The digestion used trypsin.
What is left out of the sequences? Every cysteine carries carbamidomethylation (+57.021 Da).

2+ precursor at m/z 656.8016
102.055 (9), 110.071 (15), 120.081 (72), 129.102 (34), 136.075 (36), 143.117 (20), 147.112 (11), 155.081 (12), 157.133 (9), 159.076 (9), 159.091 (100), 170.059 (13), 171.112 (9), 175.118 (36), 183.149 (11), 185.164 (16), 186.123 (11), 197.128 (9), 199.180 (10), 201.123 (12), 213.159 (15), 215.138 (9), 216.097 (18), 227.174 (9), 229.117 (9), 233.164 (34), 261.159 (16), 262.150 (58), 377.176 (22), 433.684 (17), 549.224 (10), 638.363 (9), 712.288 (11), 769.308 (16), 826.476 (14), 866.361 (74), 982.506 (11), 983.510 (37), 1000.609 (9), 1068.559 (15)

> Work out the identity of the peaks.
y1	175.118
y2	262.150
y3	377.176
y5	549.224
y6	712.288
y7	769.308
y8	866.361
y8²⁺	433.684
b2	261.159
a2	233.164
internal PG	155.081
Imm-F	120.081
Imm-Y	136.075
Imm-W	159.091

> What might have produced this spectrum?
FLWPGYGDN(+0.98)SR (confidence 99%)

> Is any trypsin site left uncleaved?
Missed cleavages: none.